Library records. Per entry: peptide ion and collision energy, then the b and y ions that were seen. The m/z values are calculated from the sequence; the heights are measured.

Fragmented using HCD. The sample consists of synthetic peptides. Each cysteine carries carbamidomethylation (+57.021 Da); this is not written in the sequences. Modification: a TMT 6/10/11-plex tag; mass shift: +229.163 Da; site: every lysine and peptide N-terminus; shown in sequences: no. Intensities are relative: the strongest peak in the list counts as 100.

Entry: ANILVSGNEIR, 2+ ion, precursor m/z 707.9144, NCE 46
175.119	76	y1
288.203	58	y2
301.207	46	b1
415.250	100	b2
417.246	5	y3
528.334	81	b3
531.289	3	y4
588.310	7	y5
641.418	54	b4
675.342	7	y6
740.487	13	b5
774.410	6	y7
827.519	3	b6
884.540	3	b7
887.495	7	y8
998.583	3	b8
1000.579	4	y9
1114.621	3	y10

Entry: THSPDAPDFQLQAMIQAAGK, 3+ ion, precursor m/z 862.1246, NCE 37
278.158	1	b3²⁺
331.218	7	b1
376.276	23	y1
384.198	14	b5²⁺
419.716	26	b6²⁺
433.297	71	y2
468.277	18	b2
504.334	76	y3
525.756	69	b8²⁺
555.309	37	b3
575.371	70	y4
599.291	37	b9²⁺
652.362	1	b4
663.320	100	b10²⁺
703.430	55	y5
719.862	36	b11²⁺
767.389	42	b5
783.891	29	b12²⁺
816.514	31	y6
819.410	24	b13²⁺
838.426	57	b6
947.555	17	y7
1018.592	13	y8
1050.505	14	b8
1146.650	6	y9
1197.574	11	b9
1259.734	2	y10
1325.632	7	b10
1438.716	3	b11
1566.775	1	b12

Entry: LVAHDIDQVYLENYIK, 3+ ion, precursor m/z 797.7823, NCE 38
325.713	16	b4²⁺
343.254	6	b1
376.276	44	y1
383.226	100	b5²⁺
383.737	25	y4²⁺
439.768	20	b6²⁺
442.323	10	b2
489.360	30	y2
497.282	90	b7²⁺
513.360	23	b3
561.311	90	b8²⁺
610.845	27	b9²⁺
650.419	7	b4
652.423	13	y3
692.377	4	b10²⁺
765.446	13	b5
766.466	17	y4
895.509	11	y5
993.557	8	b7
1008.593	8	y6
1121.615	3	b8
1171.656	6	y7
1220.684	2	b9

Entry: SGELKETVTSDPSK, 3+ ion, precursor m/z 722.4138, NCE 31
280.684	2	y3²⁺
317.202	2	b1
376.276	4	y1
463.308	2	y2
487.308	4	b5²⁺
503.266	4	b3
551.829	10	b6²⁺
560.361	76	y3
602.353	11	b7²⁺
616.350	2	b4
651.887	17	b8²⁺
675.387	4	y4
702.411	10	b9²⁺
745.927	5	b10²⁺
762.419	5	y5
775.445	2	y10²⁺
803.440	100	b11²⁺
831.988	4	y11²⁺
863.467	11	y6
895.483	1	b13²⁺
925.020	2	y13²⁺
962.536	3	y7
1063.583	4	y8
1192.626	1	y9
1605.874	3	b11

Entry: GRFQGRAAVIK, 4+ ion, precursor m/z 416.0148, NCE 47
222.150	19	b2²⁺
287.192	10	b1
295.684	3	b3²⁺
311.186	21	b6³⁺
334.865	4	b7³⁺
358.544	5	b8³⁺
359.714	5	b4²⁺
376.276	100	y1
388.224	14	b5²⁺
443.293	2	b2
466.275	7	b6²⁺
489.360	43	y2
501.793	4	b7²⁺
537.312	4	b8²⁺
586.846	2	b9²⁺
588.428	5	y3
590.361	9	b3
609.880	2	y9²⁺
659.465	3	y4
775.441	9	b5

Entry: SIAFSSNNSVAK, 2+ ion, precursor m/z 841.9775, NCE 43
317.202	100	b1
376.276	45	y1
430.286	69	b2
447.313	40	y2
501.323	74	b3
546.381	12	y3
633.413	12	y4
648.392	28	b4
735.424	17	b5
747.456	4	y5
822.456	5	b6
861.499	2	y6
936.499	7	b7
948.531	3	y7
1035.563	3	y8
1050.542	7	b8
1137.574	5	b9
1236.642	3	b10

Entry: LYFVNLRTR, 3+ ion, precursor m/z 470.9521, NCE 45
175.119	38	y1
273.180	3	y4²⁺
276.167	20	y2
330.201	2	y5²⁺
343.254	100	b1
379.735	3	y6²⁺
432.268	2	y3
453.269	5	y7²⁺
506.318	92	b2
534.801	6	y8²⁺
545.352	2	y4
653.386	26	b3
659.395	4	y5
752.454	4	b4
758.463	4	y6
866.497	4	b5
905.532	3	y7
1068.595	2	y8

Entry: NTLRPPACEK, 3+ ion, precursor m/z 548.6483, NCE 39
253.163	11	y2²⁺
333.178	4	y3²⁺
344.213	25	b1
357.727	36	b4²⁺
376.276	50	y1
417.223	29	y5²⁺
445.261	57	b2
465.749	100	y6²⁺
490.298	4	b7²⁺
505.318	32	y2
543.800	7	y7²⁺
558.345	29	b3
570.313	4	b8²⁺
600.342	14	y8²⁺
634.835	11	b9²⁺
650.866	25	y9²⁺
665.349	57	y3
714.446	14	b4
736.386	54	y4
833.439	39	y5
930.492	61	y6

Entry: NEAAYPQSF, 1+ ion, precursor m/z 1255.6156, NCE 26
344.213	2	b1
473.256	5	b2
478.230	6	y4
544.293	11	b3
615.330	33	b4
641.293	4	y5
778.393	100	b5
875.446	1	b6
1003.505	7	b7
1090.537	7	b8

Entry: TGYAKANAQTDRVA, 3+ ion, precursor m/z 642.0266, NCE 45
189.123	8	y2
331.218	22	b1
345.224	100	y3
388.239	30	b2
460.251	13	y4
490.302	33	b5²⁺
525.821	17	b6²⁺
551.303	34	b3
582.843	34	b7²⁺
618.361	15	b8²⁺
622.340	17	b4
682.390	11	b9²⁺
689.358	7	y6
760.395	14	y7
790.428	20	b11²⁺
874.438	17	y8
945.475	12	y9